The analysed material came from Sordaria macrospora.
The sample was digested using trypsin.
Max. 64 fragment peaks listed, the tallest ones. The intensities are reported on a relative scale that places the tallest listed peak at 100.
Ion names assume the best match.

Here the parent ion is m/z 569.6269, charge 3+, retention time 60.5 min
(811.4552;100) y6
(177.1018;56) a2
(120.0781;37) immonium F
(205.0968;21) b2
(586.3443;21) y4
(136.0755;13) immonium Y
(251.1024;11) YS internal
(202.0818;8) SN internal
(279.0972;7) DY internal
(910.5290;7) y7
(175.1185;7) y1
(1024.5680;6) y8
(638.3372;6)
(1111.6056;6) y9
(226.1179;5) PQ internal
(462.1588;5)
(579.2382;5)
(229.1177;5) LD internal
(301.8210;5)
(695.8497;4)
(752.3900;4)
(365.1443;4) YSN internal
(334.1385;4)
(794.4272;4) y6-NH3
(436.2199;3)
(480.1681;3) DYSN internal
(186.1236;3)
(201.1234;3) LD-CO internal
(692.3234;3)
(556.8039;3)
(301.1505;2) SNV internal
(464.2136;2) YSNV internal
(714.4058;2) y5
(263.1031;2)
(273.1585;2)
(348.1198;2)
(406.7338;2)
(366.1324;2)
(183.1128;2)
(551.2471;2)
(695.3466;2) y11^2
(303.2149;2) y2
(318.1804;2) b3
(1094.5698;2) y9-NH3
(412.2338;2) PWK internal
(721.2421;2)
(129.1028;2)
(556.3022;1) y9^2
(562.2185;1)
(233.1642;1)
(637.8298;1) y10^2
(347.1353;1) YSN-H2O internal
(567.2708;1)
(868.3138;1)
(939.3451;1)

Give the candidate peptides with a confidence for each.
GFLDYSNVPQPWKR
Match confidence: very strong, 99%
Alternative assignments: n/a